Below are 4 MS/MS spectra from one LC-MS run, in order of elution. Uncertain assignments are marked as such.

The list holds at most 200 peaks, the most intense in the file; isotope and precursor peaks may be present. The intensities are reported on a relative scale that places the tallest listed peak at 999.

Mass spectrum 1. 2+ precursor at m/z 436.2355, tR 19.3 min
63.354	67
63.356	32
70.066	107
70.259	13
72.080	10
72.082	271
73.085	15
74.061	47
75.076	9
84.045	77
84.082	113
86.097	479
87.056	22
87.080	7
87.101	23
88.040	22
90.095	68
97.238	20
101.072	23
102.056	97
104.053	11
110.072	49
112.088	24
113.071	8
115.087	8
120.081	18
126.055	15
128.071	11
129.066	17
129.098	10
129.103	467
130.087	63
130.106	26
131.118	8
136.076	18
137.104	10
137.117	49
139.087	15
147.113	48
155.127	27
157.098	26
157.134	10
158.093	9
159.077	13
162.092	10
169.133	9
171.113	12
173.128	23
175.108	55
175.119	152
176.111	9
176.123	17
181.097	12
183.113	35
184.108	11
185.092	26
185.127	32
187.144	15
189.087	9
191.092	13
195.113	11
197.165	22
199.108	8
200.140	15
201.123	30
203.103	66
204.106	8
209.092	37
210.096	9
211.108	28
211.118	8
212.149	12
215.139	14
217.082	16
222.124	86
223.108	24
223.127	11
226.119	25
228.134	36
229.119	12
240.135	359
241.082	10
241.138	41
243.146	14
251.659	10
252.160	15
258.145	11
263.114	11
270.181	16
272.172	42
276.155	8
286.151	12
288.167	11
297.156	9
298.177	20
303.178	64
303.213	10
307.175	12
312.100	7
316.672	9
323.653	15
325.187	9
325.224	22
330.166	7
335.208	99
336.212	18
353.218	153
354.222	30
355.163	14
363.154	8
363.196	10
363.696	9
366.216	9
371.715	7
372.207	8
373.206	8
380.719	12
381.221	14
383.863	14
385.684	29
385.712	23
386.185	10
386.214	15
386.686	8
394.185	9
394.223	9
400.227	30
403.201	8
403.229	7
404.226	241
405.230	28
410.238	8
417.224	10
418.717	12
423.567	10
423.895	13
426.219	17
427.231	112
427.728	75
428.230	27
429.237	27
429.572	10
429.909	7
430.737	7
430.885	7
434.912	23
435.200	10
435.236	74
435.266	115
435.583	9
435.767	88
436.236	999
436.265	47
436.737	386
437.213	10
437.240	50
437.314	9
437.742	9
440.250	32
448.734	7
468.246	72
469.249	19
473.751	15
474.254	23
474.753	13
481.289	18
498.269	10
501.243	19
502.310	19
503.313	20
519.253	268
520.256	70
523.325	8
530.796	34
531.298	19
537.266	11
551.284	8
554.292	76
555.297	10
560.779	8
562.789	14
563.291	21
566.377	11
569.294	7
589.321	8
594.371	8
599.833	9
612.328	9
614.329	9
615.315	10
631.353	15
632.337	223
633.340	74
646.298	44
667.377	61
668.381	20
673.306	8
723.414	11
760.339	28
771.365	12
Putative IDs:
  (-17.03)-QKLDTQR: high
Assigned peaks:
- 74.061: immonium T
- 84.045: a1
- 84.082: immonium K-NH3
- 86.097: immonium L/I
- 87.101: immonium L/I isotope
- 88.040: immonium D
- 101.072: immonium Q
- 112.088: immonium R-NH3
- 158.093: y1-NH3
- 175.119: y1
- 176.123: y1 isotope
- 189.087: DT-CO internal
- 201.123: LD-CO internal
- 217.082: DT internal
- 222.124: b2-H2O
- 223.108: b2-NH3
- 223.127: b2-H2O isotope
- 229.119: LD internal
- 240.135: b2
- 241.138: b2 isotope
- 286.151: y2-NH3
- 303.178: y2
- 316.672: y5++
- 325.224: a3
- 330.166: LDT internal
- 335.208: b3-H2O
- 336.212: b3-H2O isotope
- 353.218: b3
- 354.222: b3 isotope
- 371.715: y6-H2O++
- 372.207: y6-NH3++
- 380.719: y6++
- 386.214: y3-H2O
- 404.226: y3
- 405.230: y3 isotope
- 427.231: p-H2O++
- 436.236: p++
- 436.737: p++ isotope
- 437.240: p++ 2nd isotope
- 437.742: p++ 3rd isotope
- 440.250: a4
- 468.246: b4
- 469.249: b4 isotope
- 501.243: y4-H2O
- 519.253: y4
- 520.256: y4 isotope
- 551.284: b5-H2O
- 569.294: b5
- 614.329: y5-H2O
- 615.315: y5-NH3
- 632.337: y5
- 633.340: y5 isotope

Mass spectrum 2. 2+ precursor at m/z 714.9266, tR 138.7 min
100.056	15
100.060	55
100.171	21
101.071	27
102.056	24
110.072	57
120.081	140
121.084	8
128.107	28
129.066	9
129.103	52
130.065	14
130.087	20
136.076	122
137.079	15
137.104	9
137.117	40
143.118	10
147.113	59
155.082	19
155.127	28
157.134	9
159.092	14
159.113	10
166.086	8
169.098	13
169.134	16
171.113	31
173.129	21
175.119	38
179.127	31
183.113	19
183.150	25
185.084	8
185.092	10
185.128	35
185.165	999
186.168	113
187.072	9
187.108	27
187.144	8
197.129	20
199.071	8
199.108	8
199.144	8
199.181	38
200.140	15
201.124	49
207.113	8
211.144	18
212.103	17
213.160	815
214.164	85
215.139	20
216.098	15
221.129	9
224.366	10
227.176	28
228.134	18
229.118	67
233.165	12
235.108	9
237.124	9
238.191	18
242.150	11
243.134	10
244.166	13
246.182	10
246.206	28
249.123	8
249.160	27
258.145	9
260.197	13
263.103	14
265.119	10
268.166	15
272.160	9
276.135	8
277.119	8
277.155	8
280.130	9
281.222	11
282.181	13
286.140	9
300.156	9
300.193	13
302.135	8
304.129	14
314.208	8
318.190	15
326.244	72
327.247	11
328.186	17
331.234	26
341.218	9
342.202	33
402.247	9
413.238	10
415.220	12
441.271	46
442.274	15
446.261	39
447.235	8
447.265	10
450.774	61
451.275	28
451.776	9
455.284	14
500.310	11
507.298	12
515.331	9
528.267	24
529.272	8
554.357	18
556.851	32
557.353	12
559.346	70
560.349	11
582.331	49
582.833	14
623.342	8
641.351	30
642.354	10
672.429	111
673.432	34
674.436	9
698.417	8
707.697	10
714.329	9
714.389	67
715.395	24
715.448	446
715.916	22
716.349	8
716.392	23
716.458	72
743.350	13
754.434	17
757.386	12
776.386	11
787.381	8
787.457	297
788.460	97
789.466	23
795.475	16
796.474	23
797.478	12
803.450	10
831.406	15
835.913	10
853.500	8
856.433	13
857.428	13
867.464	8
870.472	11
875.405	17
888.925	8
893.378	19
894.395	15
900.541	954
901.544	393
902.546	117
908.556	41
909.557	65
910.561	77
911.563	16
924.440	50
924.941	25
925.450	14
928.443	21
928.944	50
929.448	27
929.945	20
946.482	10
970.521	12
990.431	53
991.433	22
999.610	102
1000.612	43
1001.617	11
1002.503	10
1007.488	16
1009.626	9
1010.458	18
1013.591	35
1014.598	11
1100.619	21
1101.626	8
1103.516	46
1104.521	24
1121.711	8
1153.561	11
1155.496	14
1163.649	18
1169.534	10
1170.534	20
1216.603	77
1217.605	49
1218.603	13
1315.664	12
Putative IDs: no reliable match

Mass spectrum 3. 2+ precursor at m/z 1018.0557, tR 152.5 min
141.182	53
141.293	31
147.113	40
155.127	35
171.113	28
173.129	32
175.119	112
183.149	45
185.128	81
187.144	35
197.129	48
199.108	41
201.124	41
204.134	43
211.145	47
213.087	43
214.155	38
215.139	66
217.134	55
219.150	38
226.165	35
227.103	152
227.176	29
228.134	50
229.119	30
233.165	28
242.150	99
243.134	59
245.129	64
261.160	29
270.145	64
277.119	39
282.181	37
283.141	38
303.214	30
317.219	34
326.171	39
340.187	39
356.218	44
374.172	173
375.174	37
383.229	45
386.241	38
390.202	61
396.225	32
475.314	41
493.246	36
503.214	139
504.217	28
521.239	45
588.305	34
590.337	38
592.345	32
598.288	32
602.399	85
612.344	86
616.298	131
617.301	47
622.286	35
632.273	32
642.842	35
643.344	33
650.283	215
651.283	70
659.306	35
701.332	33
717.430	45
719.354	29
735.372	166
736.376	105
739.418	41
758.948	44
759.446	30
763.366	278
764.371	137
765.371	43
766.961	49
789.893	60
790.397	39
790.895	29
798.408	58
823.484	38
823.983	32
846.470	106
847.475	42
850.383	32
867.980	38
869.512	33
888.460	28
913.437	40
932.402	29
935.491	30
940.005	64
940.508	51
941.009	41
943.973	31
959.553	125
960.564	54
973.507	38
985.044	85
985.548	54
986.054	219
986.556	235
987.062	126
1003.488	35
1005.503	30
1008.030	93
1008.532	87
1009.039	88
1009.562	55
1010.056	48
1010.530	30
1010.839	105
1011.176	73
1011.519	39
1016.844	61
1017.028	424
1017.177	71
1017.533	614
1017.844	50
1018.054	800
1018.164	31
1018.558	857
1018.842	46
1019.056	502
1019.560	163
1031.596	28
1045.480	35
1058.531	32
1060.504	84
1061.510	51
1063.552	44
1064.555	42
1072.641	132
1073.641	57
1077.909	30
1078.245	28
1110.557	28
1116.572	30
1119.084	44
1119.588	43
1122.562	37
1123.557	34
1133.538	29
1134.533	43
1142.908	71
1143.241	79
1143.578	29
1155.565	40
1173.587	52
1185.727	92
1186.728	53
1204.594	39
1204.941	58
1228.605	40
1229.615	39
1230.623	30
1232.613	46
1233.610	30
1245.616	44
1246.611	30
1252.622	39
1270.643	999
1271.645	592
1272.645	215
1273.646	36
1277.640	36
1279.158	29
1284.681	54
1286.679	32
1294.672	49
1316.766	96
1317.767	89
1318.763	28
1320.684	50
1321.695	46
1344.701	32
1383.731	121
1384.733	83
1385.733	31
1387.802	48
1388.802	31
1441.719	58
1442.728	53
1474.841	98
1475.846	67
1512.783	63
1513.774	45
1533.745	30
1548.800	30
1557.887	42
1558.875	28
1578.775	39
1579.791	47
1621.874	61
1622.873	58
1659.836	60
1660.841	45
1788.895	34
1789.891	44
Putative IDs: none found

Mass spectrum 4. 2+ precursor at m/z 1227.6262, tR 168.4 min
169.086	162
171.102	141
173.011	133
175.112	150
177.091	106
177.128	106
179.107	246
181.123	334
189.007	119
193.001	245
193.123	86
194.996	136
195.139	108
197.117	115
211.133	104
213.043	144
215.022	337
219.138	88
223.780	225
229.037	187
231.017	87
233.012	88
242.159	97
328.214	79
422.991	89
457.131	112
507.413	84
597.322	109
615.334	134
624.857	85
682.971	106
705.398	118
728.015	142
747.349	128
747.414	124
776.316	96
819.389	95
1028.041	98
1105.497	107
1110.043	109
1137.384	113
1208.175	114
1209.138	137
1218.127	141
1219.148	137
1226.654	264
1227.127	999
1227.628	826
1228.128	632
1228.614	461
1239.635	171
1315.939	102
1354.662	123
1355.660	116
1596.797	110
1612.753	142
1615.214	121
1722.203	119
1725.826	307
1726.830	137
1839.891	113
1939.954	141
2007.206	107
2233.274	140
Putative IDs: unassigned

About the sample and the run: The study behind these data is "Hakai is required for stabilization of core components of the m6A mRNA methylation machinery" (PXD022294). The sample was obtained from Drosophila melanogaster. Experimental condition: strain: S2R+; material: cells; silac mix: Hakai knockdown (heavy) vs lacZ control knockdown (light), forward. The proteins had been digested by trypsin. Spectra were recorded on Q Exactive Plus using HCD fragmentation.